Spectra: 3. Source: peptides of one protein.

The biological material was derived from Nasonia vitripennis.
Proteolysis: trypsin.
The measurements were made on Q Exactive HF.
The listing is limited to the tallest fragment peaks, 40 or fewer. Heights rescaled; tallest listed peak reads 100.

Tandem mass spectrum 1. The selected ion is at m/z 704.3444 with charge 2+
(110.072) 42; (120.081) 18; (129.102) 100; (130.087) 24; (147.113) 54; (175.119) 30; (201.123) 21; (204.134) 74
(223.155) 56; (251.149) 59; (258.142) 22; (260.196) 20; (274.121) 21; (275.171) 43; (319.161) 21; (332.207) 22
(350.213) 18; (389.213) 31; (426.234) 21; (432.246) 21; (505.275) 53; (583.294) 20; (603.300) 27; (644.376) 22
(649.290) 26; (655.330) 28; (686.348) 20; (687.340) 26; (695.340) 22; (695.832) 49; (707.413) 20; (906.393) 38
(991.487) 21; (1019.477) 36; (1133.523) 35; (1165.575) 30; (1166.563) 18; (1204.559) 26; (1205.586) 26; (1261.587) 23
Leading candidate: RDFTEEQLNAGK
Estimated confidence: 0.99
Other contenders: none found
Peak assignments: 147.113 is y1+ +K | 204.134 is y2+ +G | 275.171 is y3+ +A | 389.213 is y4+ +N | 649.290 is b5+ | 906.393 is b7+ +EQ | 1019.477 is b8+ +L | 1133.523 is b9+ +N | 1204.559 is b10+ +A | 1261.587 is b11+ +G | 129.102 is y1-H2O+ | 130.087 is y1-NH3+ | 258.142 is y3-NH3+ | 991.487 is a8+ | 695.340 is parent-H2O++ | 695.832 is parent-NH3++ | 120.081 is imm. F

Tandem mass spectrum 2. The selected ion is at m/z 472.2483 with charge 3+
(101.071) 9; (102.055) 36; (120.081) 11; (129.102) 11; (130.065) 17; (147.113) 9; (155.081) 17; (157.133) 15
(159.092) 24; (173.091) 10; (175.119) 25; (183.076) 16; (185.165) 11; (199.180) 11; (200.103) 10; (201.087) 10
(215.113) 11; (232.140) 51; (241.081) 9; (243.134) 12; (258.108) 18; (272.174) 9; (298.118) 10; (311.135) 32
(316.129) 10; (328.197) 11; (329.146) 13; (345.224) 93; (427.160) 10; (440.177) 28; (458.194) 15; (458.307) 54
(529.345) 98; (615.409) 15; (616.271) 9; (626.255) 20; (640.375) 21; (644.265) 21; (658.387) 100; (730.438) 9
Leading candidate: EAQEWIEAIIGR
Estimated confidence: 0.99
Other contenders: none found
Peak assignments: 175.119 is y1+ +R | 232.140 is y2+ +G | 345.224 is y3+ +I | 458.307 is y4+ +I | 529.345 is y5+ +A | 658.387 is y6+ +E | 201.087 is b2+ +EA | 329.146 is b3+ +Q | 644.265 is b5+ +EW | 215.113 is y2-NH3+ | 328.197 is y3-NH3+ | 640.375 is y6-H2O+ | 183.076 is b2-H2O+ | 311.135 is b3-H2O+ | 440.177 is b4-H2O+ | 626.255 is b5-H2O+ | 102.055 is a1+ | 173.091 is a2+ | 616.271 is a5+ | 200.103 is int(AQ) | 243.134 is int(IE) | 258.108 is int(QE) | 298.118 is int(EW-H2O) | 316.129 is int(EW) | 101.071 is imm. Q | 159.092 is imm. W

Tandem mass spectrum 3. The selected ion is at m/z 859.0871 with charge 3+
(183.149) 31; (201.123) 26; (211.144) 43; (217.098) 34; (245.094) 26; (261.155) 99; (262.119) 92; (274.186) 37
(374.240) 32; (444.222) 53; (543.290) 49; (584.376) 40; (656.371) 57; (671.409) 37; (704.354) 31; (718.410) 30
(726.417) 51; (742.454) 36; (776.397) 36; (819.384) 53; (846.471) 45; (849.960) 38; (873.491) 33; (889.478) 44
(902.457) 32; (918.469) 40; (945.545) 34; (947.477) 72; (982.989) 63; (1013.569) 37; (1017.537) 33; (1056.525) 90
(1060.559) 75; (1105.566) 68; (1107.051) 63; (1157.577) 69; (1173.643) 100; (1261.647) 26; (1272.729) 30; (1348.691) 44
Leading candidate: FNTTFEDYLRDGQVLC[Carbamidomethyl]ELINK
Estimated confidence: 0.99
Other contenders: none found
Peak assignments: 261.155 is y2+ +NK | 374.240 is y3+ +I | 776.397 is y6+ +C[Carbamidomethyl]EL | 889.478 is y7+ +L | 918.469 is y15++ | 982.989 is y16++ +E | 1056.525 is y17++ +F | 1107.051 is y18++ +T | 1157.577 is y19++ +T | 262.119 is b2+ +FN | 245.094 is b2-NH3+

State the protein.
Calponin (100114168, A0A7M7LIR2).

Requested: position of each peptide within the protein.
EAQEWIEAIIGR (22-33), FNTTFEDYLRDGQVLCELINK (35-55), RDFTEEQLNAGK (141-152).

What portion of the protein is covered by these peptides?
They cover 45 of 182 residues (25%).